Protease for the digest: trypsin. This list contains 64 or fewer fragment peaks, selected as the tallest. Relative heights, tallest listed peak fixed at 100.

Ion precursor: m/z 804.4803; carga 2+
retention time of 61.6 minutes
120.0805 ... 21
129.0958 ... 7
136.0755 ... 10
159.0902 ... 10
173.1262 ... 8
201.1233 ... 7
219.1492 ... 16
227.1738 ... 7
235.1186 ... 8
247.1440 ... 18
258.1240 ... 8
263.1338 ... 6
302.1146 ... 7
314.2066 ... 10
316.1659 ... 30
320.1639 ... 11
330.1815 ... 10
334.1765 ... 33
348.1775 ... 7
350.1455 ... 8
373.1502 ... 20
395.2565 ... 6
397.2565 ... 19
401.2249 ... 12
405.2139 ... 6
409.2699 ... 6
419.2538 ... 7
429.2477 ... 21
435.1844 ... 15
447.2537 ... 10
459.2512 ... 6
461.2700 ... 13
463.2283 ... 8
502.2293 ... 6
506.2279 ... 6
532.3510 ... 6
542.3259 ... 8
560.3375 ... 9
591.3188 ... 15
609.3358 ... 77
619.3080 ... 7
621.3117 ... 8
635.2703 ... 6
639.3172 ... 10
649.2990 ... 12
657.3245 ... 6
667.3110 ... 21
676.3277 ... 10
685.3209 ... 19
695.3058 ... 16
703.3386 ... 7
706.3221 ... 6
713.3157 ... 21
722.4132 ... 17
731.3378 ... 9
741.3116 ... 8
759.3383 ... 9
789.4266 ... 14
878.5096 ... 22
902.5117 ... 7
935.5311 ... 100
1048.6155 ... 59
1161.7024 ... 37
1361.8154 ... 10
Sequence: VFSILLGGVIPDHLK [99%]
Mods: none
Monoisotopic mass: 1606.9447 Da
Error: +0.9 ppm
Backbone bonds with an ion: 9 of 14
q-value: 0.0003
Order taken from the database: V1-F2, G8-V9, P11-D12, H13-K15
Ions assigned: imm F at 120.0805; internal SI at 201.1233; a2 at 219.1492; internal IL at 227.1738; b2 at 247.1440; internal SIL at 314.2066; b3-H2O at 316.1659; b3 at 334.1765; internal PDH at 350.1455; y3 at 397.2565; b4-H2O at 429.2477; internal IPDH at 463.2283; y5-H2O at 591.3188; y5 at 609.3358; y6 at 722.4132; y8 at 878.5096; y9 at 935.5311; y10 at 1048.6155; y11 at 1161.7024; y13 at 1361.8154